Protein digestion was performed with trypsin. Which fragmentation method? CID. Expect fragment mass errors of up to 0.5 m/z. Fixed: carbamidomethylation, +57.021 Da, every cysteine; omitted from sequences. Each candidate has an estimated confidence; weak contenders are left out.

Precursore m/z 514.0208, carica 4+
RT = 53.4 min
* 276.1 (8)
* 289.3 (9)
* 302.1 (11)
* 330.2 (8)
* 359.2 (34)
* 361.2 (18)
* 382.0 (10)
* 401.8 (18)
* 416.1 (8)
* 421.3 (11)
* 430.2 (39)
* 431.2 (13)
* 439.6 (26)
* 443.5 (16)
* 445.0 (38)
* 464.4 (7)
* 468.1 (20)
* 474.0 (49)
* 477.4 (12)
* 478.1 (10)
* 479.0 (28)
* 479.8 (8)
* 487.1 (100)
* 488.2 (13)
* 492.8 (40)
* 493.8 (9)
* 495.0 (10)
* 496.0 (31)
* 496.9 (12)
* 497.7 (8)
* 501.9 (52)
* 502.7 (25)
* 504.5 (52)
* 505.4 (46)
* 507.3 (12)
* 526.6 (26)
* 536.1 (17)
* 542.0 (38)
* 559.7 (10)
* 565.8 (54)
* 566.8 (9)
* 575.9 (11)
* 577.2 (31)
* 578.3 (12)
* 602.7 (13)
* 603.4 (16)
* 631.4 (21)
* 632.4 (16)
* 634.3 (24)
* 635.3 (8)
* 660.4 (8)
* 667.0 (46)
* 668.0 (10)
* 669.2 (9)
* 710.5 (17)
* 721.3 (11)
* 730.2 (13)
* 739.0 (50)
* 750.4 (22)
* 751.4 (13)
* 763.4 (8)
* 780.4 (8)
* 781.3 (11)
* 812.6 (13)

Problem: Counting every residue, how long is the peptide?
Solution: It contains 20 residues.

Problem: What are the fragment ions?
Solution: [(359.2, "y3 +PSR"), (430.2, "y4 +A"), (577.2, "y5 +F"), (634.3, "y6 +G"), (721.3, "y7 +S"), (330.2, "b6++"), (443.5, "b8++ +LL"), (492.8, "b9++ +V"), (602.7, "b11++ +GY"), (631.4, "b12++ +G"), (667.0, "b13++ +A"), (445.0, "b13+++"), (710.5, "b14++ +S"), (474.0, "b14+++"), (739.0, "b15++ +G"), (812.6, "b16++ +F"), (565.8, "b17+++ +A"), (497.7, "y10-H2O++"), (431.2, "y4 iso1"), (578.3, "y5 iso1"), (635.3, "y6 iso1")]

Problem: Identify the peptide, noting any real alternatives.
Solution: {"HLDHGVLLVGYGASGFAPSR": 0.99}

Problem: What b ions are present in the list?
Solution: b6, b8, b9, b11, b12, b13, b14, b15, b16 and b17.